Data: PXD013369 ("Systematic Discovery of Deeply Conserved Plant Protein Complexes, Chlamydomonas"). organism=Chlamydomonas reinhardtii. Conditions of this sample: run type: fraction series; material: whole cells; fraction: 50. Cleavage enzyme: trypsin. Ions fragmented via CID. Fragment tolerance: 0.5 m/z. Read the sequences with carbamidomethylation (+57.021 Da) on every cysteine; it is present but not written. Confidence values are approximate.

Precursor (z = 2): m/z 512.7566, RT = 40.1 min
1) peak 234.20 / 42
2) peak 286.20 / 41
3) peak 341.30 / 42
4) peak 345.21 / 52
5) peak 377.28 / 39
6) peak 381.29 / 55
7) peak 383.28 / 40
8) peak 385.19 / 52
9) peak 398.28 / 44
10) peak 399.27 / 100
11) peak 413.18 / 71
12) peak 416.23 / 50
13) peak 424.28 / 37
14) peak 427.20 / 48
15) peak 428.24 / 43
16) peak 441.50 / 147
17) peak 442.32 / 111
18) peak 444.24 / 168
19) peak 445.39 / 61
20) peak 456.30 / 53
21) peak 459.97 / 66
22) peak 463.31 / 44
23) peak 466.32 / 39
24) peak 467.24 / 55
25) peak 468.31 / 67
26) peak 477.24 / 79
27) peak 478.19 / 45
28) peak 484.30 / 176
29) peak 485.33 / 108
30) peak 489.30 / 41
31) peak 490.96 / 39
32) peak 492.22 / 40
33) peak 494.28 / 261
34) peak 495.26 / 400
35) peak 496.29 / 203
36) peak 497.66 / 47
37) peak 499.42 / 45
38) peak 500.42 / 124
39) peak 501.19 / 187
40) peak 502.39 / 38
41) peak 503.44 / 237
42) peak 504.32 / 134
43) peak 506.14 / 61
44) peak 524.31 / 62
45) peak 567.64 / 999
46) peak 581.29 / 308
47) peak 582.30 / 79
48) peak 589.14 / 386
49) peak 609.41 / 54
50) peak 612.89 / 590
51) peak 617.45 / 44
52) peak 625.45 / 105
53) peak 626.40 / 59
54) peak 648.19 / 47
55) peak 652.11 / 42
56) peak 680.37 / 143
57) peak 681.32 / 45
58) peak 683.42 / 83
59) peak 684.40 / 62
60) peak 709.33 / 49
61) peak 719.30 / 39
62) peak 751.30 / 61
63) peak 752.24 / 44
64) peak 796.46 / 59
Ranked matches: {"AAMAVGFAMR": 0.99}
PTMs: none
Calculated mass: 1023.4994 Da
Precursor error: -0.7 ppm
Intensity explained: 17%
Bonds covered: 5 of 9
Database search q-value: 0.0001
Taxon: Chlamydomonas reinhardtii
Labelled peaks: y3+ +AMR 377.28, y4+ +F 524.31, y5+ +G 581.29, y6+ +V 680.37, b4+ 345.21, b5+ +V 444.24, b6+ +G 501.19, b7+ +F 648.19, b8+ +A 719.30, b5+ isotope 445.39, y5+ isotope 582.30, y6+ isotope 681.32